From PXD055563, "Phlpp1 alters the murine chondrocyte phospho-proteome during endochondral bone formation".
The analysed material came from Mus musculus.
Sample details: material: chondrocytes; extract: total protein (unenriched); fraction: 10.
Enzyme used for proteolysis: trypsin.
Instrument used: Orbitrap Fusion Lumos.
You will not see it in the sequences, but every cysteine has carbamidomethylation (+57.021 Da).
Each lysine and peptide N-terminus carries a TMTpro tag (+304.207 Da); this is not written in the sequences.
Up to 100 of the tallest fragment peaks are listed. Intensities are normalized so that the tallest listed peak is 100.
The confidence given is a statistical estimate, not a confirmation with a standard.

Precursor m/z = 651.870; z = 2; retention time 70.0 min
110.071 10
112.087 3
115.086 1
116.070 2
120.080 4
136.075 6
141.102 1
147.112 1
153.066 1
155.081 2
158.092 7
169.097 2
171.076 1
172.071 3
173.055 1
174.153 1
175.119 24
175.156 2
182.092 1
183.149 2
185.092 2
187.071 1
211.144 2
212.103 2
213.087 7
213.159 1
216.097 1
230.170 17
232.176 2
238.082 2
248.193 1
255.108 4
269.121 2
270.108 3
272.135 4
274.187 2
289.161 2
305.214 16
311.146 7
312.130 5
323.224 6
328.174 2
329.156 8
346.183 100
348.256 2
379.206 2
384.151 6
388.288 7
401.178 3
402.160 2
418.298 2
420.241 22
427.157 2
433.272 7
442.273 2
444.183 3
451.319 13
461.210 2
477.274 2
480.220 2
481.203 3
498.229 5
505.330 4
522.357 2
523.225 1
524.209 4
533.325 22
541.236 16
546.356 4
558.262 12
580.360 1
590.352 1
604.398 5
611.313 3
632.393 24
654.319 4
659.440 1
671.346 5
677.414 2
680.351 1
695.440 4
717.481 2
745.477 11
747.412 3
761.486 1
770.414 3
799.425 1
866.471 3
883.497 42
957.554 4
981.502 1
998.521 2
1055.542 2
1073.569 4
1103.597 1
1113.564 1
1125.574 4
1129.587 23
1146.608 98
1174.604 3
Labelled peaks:
- 175.12: y1 +R
- 289.16: y2 +N
- 346.18: y3 +G
- 461.21: y4 +D
- 558.26: y5 +P
- 671.35: y6 +L
- 770.41: y7 +V
- 883.50: y8 +L
- 420.24: b1 +D
- 533.33: b2 +L
- 632.39: b3 +V
- 745.48: b4 +L
- 957.55: b6 +PD
- 158.09: y1-NH3
- 272.14: y2-NH3
- 328.17: y3-H2O
- 329.16: y3-NH3
- 444.18: y4-NH3
- 541.24: y5-NH3
- 654.32: y6-NH3
- 866.47: y8-NH3
- 505.33: a2
- 604.40: a3
- 717.48: a4
- 172.07: int GN
- 173.06: int DG
- 183.15: int LP-CO
- 185.09: int PD-CO
- 211.14: int LP
- 213.09: int PD
- 213.16: int LV
- 270.11: int PDG
- 384.15: int PDGN
- 112.09: imm R-NH3
- 305.21: intact tag
Matches:
  DLVLPDGNR	99%
Share of listed intensity explained: 55%
Bonds covered: 8 of 8
Species: Mus musculus
Residues whose order the peaks leave open: none